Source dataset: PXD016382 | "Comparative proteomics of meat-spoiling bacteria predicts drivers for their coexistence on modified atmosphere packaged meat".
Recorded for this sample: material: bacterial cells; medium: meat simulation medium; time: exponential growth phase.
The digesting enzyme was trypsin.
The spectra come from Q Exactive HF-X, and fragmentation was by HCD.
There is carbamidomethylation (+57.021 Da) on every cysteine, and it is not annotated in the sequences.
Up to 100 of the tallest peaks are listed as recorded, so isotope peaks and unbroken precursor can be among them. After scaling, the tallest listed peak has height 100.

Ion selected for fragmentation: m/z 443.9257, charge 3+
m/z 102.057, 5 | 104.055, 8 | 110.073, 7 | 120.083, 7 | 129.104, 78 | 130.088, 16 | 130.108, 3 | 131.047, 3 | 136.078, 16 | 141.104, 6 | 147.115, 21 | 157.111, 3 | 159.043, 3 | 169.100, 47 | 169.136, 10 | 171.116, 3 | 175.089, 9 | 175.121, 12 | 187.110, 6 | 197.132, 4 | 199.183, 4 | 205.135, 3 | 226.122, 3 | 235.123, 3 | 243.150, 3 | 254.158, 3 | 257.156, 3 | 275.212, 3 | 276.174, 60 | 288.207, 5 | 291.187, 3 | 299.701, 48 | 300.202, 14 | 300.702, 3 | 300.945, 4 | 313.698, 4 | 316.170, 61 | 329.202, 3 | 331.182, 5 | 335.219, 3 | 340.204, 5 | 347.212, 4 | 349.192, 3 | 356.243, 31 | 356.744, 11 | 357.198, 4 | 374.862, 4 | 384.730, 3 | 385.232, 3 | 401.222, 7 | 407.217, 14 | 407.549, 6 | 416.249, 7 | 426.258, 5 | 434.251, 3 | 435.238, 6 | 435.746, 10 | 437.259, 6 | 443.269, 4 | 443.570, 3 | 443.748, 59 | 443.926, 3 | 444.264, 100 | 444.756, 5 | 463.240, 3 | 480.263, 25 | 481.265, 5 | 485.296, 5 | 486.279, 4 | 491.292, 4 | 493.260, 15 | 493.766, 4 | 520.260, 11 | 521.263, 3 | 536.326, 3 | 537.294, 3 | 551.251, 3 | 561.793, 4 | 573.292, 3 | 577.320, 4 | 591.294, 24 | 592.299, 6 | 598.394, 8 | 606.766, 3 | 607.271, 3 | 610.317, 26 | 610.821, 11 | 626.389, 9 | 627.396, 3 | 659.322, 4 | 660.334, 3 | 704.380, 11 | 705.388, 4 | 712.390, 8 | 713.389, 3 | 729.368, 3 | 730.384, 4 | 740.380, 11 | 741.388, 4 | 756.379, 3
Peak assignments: imm(M) (104.055), y1-18 (129.104), y1-17 (130.088), y1-18 13C (130.108), y1 (147.115), b4^2+ (257.156), b5^2+ (313.698), y2-18 (331.182), y2 (349.192), b3 (416.249), p^3+ (443.926), y3 (463.240), b9^2+ (491.292), y4 (520.260), y4 13C (521.263), y5 (591.294), y5 13C (592.299), a5 (598.394), b5 (626.389), b5 13C (627.396), y6 (704.380), y6 13C (705.388)
Peptide call: MRKPIIAGNW[Oxidation]K 40%